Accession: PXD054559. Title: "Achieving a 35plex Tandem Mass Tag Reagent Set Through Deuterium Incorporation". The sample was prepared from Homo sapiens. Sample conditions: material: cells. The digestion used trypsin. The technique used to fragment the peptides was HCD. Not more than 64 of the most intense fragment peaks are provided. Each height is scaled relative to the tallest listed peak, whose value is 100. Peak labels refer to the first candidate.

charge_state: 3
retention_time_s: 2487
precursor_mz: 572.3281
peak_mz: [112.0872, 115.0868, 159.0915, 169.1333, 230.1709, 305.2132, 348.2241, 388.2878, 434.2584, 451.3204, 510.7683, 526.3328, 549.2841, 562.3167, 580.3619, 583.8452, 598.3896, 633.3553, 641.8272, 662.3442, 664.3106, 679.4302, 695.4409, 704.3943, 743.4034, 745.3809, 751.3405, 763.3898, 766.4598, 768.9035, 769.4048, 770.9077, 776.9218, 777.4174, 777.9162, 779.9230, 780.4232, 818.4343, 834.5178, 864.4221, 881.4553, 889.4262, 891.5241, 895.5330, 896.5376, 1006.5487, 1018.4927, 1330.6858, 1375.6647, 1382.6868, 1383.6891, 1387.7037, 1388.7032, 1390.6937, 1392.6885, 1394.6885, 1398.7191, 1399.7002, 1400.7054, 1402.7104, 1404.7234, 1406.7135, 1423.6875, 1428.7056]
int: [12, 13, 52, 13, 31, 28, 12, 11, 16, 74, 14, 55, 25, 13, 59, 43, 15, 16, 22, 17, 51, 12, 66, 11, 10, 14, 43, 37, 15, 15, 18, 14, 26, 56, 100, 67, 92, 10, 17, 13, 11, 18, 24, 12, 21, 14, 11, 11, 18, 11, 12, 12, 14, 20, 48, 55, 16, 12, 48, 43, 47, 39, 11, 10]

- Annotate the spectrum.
  y1 451.3204; y3 695.4409; y6²⁺ 526.3328; b3 664.3106; b4 751.3405; y7²⁺ 583.8452; whole tag 305.2132; b2 549.2841; y4-NH3 834.5178; b1 434.2584; y2 598.3896; b6²⁺ 510.7683; b5 864.4221; imm. R-NH3 112.0872; y3²⁺ 348.2241

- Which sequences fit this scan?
  (tmtpro)-EDDSIRPFK(tmtpro)
Est. probability: 99%
Alternatives: none

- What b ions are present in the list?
  b1, b2, b3, b4, b5 and b6.

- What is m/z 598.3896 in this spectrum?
  Peak m/z 598.3896 -> y2: the last 2 residues (FK), charge 1+.

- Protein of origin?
  Epoxide hydrolase 1 (EPHX1, P07099), residues 44 to 52.

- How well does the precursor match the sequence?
  +4.5 ppm, based on a calculated m/z of 572.3255.